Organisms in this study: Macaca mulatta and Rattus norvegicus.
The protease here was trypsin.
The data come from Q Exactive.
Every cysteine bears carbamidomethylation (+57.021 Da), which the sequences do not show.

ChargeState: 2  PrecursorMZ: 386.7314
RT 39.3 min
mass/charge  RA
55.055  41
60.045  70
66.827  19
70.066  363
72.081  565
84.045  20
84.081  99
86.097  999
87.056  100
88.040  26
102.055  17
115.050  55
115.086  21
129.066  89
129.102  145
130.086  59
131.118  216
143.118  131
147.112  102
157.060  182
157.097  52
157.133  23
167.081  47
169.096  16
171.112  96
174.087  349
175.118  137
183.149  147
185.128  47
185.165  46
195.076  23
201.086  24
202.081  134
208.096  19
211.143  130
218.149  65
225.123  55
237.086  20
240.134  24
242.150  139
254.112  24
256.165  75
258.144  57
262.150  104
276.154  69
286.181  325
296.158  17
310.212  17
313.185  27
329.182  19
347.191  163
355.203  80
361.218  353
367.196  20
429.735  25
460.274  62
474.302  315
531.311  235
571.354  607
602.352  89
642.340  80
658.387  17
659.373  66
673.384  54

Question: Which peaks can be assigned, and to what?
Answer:
y(1) +K 147.112
y(2) +E 276.154
y(3) +A 347.191
y(4) +I 460.274
y(5) +A 531.311
y(6) +Q 659.373
b(2) +LQ 242.150
b(3) +A 313.185
y(1)-H2O 129.102
y(1)-NH3 130.086
y(2)-H2O 258.144
y(3)-H2O 329.182
y(6)-NH3 642.340
b(2)-NH3 225.123
b(3)-NH3 296.158
int(AIA) 256.165
Imm-E-H2O 84.045
Imm-K-NH3 84.081
Imm-L/I 86.097
Imm-E 102.055

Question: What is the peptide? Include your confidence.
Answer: LQAIAEK
Posterior probability: 0.85
Likely interfering peptide: NSPLVSR (2+, m/z 386.72): y(1) 175.118, b(2) 202.081, y(2) 262.150, y(3) 361.218, y(4) 474.302, y(5) 571.354, y(6) 658.387